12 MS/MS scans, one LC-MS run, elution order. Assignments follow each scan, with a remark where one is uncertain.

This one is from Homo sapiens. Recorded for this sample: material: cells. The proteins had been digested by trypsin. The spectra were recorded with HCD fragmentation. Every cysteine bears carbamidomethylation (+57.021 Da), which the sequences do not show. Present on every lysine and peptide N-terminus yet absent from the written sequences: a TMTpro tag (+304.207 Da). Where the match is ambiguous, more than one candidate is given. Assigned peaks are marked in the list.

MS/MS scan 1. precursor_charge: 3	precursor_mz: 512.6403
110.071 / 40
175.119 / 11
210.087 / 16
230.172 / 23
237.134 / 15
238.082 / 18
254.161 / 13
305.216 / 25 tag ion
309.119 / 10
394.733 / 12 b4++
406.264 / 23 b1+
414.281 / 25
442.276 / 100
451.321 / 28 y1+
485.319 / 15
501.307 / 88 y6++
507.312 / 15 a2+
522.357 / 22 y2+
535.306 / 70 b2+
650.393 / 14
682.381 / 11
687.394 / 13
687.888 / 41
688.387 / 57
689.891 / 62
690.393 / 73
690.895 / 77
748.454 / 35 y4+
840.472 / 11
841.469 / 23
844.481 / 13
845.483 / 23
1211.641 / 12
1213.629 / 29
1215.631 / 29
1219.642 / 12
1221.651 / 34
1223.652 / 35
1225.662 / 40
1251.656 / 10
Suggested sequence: TEPRPEAK
Assignment confidence: 85%
Elemental formula: C55[13C]14H116N14[15N]4O20; Calculated monoisotopic mass: 1534.8964 Da; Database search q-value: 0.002; Protein's organism: Homo sapiens

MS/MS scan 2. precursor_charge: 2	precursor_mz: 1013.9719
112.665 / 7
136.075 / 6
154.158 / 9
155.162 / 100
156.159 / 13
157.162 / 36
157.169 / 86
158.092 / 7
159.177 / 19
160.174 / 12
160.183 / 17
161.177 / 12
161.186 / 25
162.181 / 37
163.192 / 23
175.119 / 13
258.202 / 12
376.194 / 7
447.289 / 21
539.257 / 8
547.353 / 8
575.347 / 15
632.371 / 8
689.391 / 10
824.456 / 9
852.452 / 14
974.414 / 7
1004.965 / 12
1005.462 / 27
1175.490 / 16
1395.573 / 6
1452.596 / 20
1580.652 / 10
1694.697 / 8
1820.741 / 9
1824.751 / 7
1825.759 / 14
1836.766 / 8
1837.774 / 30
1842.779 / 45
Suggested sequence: no reliable match

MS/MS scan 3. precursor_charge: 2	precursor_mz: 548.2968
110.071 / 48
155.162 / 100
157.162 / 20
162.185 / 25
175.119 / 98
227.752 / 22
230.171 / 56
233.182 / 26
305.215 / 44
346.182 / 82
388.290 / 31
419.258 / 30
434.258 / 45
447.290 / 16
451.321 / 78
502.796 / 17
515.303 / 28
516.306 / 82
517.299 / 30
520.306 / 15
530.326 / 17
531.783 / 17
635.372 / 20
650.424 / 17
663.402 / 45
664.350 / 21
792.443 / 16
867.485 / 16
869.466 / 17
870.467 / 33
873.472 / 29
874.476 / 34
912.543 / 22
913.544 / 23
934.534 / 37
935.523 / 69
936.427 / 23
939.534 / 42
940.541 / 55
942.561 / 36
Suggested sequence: unassigned

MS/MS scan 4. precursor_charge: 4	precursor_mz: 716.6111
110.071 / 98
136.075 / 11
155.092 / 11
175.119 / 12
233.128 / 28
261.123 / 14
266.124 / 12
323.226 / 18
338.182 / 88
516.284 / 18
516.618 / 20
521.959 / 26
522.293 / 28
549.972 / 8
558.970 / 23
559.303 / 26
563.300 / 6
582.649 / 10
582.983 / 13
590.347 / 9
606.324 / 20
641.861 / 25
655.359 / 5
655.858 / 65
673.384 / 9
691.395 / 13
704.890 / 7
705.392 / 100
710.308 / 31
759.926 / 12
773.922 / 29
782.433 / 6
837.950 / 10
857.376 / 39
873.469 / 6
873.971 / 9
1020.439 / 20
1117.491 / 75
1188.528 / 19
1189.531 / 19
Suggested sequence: none found

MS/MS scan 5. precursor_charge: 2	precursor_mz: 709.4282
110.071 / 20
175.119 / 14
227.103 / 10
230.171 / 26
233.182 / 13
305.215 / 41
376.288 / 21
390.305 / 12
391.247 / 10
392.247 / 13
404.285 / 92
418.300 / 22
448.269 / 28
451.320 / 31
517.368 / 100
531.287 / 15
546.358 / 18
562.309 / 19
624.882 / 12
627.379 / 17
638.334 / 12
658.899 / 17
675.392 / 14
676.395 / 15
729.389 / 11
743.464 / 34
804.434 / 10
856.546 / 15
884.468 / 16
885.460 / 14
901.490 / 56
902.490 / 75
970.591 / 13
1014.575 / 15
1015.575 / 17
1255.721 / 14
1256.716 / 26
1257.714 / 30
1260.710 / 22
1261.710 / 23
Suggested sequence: no reliable match

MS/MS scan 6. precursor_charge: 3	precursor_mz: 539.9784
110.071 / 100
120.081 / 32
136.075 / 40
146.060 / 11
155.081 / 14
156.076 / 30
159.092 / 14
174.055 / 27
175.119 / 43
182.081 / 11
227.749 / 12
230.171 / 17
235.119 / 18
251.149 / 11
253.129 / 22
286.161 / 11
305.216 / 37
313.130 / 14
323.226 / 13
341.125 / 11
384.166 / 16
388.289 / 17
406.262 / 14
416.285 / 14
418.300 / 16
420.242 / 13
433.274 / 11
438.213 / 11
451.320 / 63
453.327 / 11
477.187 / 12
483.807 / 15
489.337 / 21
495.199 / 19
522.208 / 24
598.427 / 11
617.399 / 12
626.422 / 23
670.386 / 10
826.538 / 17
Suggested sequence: unknown

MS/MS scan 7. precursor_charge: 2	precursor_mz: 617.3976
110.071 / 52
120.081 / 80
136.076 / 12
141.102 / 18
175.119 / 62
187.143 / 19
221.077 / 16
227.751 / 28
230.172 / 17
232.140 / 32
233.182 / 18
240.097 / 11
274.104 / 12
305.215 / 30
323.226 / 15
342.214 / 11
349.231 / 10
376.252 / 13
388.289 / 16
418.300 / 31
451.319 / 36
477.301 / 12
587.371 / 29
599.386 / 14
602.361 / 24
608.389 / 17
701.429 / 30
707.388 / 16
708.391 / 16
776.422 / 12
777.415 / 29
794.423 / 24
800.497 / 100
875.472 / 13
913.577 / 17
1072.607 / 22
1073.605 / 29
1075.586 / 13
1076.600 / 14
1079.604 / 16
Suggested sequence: no peptide assigned

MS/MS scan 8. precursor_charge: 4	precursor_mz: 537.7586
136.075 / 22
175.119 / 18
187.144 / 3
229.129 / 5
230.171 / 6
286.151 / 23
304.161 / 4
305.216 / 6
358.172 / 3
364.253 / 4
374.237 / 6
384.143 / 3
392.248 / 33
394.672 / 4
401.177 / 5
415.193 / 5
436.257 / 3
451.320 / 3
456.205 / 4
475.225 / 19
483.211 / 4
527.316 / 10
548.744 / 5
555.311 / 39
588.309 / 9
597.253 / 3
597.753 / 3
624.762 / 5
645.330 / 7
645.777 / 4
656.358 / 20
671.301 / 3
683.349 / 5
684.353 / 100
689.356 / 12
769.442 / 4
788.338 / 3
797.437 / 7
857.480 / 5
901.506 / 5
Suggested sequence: none found

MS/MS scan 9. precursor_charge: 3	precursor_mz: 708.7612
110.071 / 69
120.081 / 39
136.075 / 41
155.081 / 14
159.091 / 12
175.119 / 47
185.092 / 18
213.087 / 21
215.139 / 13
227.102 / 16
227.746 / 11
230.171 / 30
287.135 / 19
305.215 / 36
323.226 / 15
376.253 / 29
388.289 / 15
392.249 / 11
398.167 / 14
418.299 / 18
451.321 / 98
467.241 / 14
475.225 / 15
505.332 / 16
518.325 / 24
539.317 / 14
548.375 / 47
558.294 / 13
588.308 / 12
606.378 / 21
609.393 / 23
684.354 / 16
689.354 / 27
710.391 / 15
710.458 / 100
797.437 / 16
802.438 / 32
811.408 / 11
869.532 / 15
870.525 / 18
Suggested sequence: no reliable match

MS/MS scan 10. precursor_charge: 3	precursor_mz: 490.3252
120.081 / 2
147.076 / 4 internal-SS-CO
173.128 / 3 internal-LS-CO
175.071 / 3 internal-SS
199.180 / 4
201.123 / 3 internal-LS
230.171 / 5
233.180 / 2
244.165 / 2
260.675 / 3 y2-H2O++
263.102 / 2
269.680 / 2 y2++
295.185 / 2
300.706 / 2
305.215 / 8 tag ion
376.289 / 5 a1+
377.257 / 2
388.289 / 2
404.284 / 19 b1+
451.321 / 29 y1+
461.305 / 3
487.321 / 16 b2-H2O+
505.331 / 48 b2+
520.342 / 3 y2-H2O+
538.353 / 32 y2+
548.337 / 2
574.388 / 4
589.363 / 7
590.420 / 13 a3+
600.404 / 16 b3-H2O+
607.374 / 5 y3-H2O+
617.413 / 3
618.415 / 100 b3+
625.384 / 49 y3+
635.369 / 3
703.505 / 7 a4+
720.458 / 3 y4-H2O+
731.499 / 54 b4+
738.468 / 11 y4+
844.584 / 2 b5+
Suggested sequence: VTLLLSSK
Assignment confidence: 95%
Elemental formula: C55[13C]14H123N11[15N]4O18; Calculated monoisotopic mass: 1467.9522 Da; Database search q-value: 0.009; Protein's organism: Homo sapiens

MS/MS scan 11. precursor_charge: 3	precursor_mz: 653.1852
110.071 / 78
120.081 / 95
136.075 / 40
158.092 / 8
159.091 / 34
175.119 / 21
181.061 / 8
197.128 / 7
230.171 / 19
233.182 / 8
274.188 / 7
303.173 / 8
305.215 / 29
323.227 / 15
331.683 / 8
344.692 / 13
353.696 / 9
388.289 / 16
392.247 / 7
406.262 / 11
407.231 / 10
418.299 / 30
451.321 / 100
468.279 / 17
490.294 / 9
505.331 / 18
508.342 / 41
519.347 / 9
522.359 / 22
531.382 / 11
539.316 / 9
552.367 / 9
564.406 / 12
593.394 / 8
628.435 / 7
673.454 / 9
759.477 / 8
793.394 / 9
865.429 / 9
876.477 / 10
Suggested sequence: no confident match

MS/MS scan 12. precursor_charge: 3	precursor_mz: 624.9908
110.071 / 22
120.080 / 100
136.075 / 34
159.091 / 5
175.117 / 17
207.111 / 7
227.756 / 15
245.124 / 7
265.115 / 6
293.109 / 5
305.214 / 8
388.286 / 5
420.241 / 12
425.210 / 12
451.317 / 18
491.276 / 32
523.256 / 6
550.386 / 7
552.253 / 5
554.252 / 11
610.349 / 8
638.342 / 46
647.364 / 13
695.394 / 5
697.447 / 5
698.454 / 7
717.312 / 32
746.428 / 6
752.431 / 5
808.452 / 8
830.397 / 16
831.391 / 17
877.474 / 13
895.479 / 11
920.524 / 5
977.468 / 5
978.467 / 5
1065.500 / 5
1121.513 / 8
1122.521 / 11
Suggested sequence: no reliable match